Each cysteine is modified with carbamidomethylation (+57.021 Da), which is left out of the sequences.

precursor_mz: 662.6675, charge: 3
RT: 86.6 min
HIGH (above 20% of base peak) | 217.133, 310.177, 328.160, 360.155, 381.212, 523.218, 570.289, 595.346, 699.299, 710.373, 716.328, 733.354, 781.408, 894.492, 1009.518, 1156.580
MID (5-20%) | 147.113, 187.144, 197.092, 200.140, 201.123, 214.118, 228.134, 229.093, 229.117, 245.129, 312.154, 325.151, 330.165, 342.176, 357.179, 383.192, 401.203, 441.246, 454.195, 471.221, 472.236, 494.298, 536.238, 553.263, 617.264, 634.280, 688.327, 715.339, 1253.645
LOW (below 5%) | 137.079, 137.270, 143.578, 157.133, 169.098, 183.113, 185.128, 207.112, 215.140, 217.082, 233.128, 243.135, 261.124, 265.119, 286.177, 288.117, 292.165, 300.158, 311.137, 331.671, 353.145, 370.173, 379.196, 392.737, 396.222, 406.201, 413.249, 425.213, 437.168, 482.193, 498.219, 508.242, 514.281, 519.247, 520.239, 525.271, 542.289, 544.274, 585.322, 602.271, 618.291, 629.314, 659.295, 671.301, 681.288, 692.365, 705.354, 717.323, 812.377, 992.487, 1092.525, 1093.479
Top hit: VNNLEYPFDLADTLAYK (confidence 99%)
Modified residues: none
Elemental formula: C92H136N20O29
Theoretical neutral mass: 1984.9782 Da
Intensity explained: 83%
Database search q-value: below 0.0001
From protein: Uncharacterized protein (SMACR_07629, A0A8S8ZY39)
Precursor neutral mass: 1984.981 Da
Fragment annotation: y1 = 147.113, y2 = 310.177, y3 = 381.212, y4 = 494.298, y5 = 595.346, y6 = 710.373, y7 = 781.408, y8 = 894.492, y9 = 1009.518, y10 = 1156.580, y11 = 1253.645, b2 = 214.118, b3 = 328.160, b4 = 441.246, b5 = 570.289, b6 = 733.354, y2-H2O = 292.165, y6-H2O = 692.365, y9-NH3 = 992.487, b2-NH3 = 197.092, b3-NH3 = 311.137, b5-NH3 = 553.263, b6-H2O = 715.339, b6-NH3 = 716.328, a4 = 413.249, a6 = 705.354, LA-CO internal = 157.133, LA internal = 185.128, TL-CO internal = 187.144, NL-CO internal = 200.140, DL-CO internal = 201.123, TL internal = 215.140, DT internal = 217.082, PF-CO internal = 217.133, NL internal = 228.134, NN internal = 229.093, DL internal = 229.117, YP-CO internal = 233.128, LE internal = 243.135, PF internal = 245.129, YP internal = 261.124, TLA internal = 286.177, ADT internal = 288.117, DLA internal = 300.158, DTL-H2O internal = 312.154, DTL internal = 330.165, NNL internal = 342.176, NLE internal = 357.179, PFD internal = 360.155, LADT internal = 401.203, NNLE internal = 471.221, NLEY internal = 520.239, YPFD internal = 523.218, PFDLA internal = 544.274

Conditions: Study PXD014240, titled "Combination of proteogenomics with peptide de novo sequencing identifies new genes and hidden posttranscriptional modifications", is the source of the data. organism=Sordaria macrospora. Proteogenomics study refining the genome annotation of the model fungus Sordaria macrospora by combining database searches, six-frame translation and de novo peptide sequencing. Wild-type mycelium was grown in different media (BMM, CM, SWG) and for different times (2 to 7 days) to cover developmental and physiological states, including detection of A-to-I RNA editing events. Experimental condition: strain: R19027 (wild type); genotype: wild type; genome: PRJNA391581; material: mycelium; time: 7 days; medium: BMM liquid medium; method: trypsin digestion, pH 8. The proteins were cleaved with trypsin.